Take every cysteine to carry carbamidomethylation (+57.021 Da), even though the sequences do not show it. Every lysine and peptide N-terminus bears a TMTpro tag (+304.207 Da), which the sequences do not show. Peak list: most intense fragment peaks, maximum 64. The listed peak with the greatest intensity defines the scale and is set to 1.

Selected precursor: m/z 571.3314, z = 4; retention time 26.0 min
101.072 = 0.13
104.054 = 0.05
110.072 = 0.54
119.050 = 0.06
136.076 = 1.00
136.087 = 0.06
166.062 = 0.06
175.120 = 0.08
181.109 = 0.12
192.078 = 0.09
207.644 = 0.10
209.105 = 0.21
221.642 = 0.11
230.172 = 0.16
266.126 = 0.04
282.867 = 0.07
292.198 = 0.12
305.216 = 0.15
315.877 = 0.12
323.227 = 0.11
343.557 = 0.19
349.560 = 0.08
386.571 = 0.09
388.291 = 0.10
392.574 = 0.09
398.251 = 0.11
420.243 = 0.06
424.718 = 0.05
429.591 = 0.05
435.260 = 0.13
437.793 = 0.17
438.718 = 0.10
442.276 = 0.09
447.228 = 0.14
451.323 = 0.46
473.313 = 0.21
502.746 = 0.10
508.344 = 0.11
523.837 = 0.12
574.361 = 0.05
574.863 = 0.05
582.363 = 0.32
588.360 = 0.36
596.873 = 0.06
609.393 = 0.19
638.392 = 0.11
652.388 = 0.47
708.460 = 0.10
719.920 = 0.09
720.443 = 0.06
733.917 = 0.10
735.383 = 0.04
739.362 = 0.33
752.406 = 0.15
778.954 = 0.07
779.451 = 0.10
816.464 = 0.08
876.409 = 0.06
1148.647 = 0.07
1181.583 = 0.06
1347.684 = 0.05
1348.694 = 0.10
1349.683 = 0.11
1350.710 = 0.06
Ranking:
1) HKATEQYYAMK 90%
Chemical formula: C85[13C]21H167N19[15N]6O27S | Monoisotopic mass: 2281.2711 Da | Share of listed intensity explained: 54% | Cleavages seen: 9 of 10 | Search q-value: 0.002 | Protein match: cAMP-dependent protein kinase catalytic subunit beta (Prkacb, P68181) | Residues: 63-73 | Protein's organism: Mus musculus
Labelled peaks:
| m/z | ion |
|---|---|
| 451.323 | y1 |
| 582.363 | y2 |
| 816.464 | y4 |
| 442.276 | b1 |
| 221.642 | b1^2 |
| 437.793 | b2^2 |
| 292.198 | b2^3 |
| 473.313 | b3^2 |
| 315.877 | b3^3 |
| 523.837 | b4^2 |
| 349.560 | b4^3 |
| 588.360 | b5^2 |
| 392.574 | b5^3 |
| 652.388 | b6^2 |
| 435.260 | b6^3 |
| 733.917 | b7^2 |
| 101.072 | imm. Q |
| 104.054 | imm. M |
| 110.072 | imm. H |
| 136.076 | imm. Y |
| 305.216 | tag ion |

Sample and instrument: The sample analysed here came from Mus musculus. The sample: material: medial prefrontal cortex. For digestion, trypsin was used. Acquisition instrument: Orbitrap Fusion Lumos.